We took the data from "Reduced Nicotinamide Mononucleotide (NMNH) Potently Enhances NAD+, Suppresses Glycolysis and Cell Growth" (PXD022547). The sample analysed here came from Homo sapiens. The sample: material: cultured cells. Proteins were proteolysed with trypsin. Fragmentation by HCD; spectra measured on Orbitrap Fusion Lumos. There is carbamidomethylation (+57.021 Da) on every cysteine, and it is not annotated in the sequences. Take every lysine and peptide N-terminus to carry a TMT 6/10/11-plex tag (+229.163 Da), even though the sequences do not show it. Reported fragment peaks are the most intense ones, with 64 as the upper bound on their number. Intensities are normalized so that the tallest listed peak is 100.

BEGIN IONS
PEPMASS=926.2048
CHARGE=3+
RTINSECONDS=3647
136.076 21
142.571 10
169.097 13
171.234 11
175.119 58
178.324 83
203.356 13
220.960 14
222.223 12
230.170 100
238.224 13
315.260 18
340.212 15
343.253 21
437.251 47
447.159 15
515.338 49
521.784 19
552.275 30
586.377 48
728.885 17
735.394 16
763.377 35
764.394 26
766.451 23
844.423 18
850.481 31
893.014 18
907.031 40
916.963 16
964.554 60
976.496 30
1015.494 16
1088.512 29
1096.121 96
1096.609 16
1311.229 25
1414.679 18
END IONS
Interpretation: LTAAPPSSKDTTALPTPAAAPAIR (good)
Mods: only the fixed ones; Formula: C118[13C]8H212N30[15N]2O37; Calculated monoisotopic mass: 2775.5900 Da; Precursor error: +0.9 ppm; Share of listed intensity explained: 48%; Cleavages seen: 7 of 23; Observed mass: 2775.593 Da; Order not fixed by the main ion series: T2-A3, P5-A13, P15-T16, P17-I23
Marked peaks:
* 175.12 = y1
* 230.17 = intact tag
* 315.26 = a1
* 343.25 = b1
* 515.34 = b3
* 586.38 = b4
* 766.45 = y8
* 850.48 = b13(2+)
* 907.03 = b14(2+)
* 964.55 = y10
* 1096.12 = y20(2+)